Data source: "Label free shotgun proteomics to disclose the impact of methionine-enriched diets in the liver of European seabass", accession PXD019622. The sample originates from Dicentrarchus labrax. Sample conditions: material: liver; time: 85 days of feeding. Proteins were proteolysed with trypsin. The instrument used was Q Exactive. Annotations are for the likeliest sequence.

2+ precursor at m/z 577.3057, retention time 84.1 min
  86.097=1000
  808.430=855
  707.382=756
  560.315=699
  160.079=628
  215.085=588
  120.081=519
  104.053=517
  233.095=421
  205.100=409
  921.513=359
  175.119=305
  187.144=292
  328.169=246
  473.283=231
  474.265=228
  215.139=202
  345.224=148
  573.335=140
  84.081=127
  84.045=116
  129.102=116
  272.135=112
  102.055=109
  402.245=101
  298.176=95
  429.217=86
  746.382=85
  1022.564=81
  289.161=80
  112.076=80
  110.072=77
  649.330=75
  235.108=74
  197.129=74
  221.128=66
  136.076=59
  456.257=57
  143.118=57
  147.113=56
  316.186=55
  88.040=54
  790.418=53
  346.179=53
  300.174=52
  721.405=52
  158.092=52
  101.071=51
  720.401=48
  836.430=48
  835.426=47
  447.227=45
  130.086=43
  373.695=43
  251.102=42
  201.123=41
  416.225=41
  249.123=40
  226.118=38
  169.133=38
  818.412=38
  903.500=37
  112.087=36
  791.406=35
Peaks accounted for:
175.119  y1
289.161  y2
402.245  y3
473.283  y4
560.315  y5
707.382  y6
808.430  y7
921.513  y8
1022.564  y9
233.095  b2
346.179  b3
447.227  b4
158.092  y1-NH3
272.135  y2-NH3
456.257  y4-NH3
790.418  y7-H2O
791.406  y7-NH3
903.500  y8-H2O
215.085  b2-H2O
328.169  b3-H2O
429.217  b4-H2O
205.100  a2
187.144  int(TL-CO)
197.129  int(TL-H2O)
215.139  int(TL)
221.128  int(TF-CO)
235.108  int(FS)
249.123  int(TF)
298.176  int(TLT-H2O)
316.186  int(TLT)
86.097  immonium L/I
104.053  immonium M
112.087  immonium R-NH3
120.081  immonium F
Candidate sequences:
#1 MTLTFSAINR | 0.99
Chemical formula: C50H84N14O15S; Calculated monoisotopic mass: 1152.5961 Da; Matched intensity: 76%; Cleavages seen: 9 of 9; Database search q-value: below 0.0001; Protein: GDH/6PGL endoplasmic bifunctional protein (h6pd, A0A8P4G5N0); Protein positions: 729-738; Species: Dicentrarchus labrax